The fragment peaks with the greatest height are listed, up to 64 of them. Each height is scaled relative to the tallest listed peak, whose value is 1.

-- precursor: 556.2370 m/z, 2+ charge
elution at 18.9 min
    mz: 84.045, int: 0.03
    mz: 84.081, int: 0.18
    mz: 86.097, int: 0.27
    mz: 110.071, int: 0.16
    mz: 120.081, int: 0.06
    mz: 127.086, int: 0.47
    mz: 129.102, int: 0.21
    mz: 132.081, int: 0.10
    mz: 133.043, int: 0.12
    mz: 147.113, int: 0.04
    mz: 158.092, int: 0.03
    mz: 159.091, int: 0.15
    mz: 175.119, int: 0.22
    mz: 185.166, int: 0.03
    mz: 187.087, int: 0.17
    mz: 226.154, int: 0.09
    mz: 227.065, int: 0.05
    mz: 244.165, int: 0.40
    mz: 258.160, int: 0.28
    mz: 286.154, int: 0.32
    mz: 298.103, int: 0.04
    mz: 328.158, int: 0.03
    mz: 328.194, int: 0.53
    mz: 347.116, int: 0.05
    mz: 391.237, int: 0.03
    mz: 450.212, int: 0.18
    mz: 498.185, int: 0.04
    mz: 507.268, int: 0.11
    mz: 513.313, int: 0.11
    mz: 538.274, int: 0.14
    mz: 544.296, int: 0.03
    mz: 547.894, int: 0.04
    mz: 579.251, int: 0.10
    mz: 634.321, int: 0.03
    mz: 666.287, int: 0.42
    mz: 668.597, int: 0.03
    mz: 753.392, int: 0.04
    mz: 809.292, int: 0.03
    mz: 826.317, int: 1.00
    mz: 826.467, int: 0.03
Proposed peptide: VWC[+57.0215]SEGSMR 0.99
PTMs: carbamidomethylation on C3
Theoretical neutral mass: 1110.4586 Da
Precursor mass error: +0.7 ppm
Cleavages seen: 5 of 8
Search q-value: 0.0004
Species: Nezara viridula
Measured neutral mass: 1110.459 Da
Stretches of unproven order: V1-W2, G6-M8
Assignments: 826.317 = y7, 666.287 = y6, 286.154 = b2, 258.160 = a2, 175.119 = y1, 450.212 = y4, 159.091 = immonium W, 133.043 = immonium C(cam), 579.251 = y5, 347.116 = int(WC[+57.0215]), 498.185 = y8-NH3^2, 809.292 = y7-NH3, 158.092 = y1-NH3, 84.045 = immonium E-H2O

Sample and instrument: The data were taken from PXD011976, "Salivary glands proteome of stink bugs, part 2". The sample originates from Nezara viridula. Recorded for this sample: material: salivary glands; sex and stage: mature female; extract: soluble protein extract, trypsin digest. The protein sample was treated with trypsin for digestion. The instrument used was Q Exactive Plus.